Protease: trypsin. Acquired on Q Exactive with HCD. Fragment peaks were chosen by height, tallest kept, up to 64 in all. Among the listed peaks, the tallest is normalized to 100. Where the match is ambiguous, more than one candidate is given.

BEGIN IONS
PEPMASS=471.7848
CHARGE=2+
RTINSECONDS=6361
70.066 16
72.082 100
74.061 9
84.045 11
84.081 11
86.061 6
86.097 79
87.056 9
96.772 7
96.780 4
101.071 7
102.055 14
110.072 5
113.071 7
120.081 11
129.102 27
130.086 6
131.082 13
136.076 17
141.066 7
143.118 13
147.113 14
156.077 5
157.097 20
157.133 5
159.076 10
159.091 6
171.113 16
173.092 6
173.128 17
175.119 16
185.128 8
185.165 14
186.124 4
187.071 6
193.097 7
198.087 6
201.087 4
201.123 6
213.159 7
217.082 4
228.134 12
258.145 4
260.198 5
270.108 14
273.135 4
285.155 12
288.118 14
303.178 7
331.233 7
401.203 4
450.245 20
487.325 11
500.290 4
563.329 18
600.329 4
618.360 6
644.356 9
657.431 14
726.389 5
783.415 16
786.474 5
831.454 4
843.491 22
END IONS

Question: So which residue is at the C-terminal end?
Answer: Residue: lysine (K).

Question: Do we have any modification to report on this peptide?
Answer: No modification to report.

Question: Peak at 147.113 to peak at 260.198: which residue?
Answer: The match is leucine or isoleucine (L/I): gap 113.085, residue mass 113.084.

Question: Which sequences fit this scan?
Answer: VGEGLGVAIK 99%

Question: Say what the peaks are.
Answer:
72.08 → V immonium
84.05 → E-H2O immonium
84.08 → K-NH3 immonium
86.10 → L/I immonium
102.06 → E immonium
129.10 → a2
130.09 → y1-NH3
143.12 → GL-CO internal
147.11 → y1
157.10 → b2
157.13 → AI-CO internal
171.11 → GL internal
185.13 → AI internal
187.07 → GE internal
228.13 → GLG internal
258.15 → a3
260.20 → y2
331.23 → y3
487.33 → y5
657.43 → y7
786.47 → y8
843.49 → y9
Probable co-eluting peptide: GTGYLFQR (2+), giving b2 159.08, y1 175.12, y2 303.18, y3 450.25, y4 563.33, y5 726.39, y6 783.42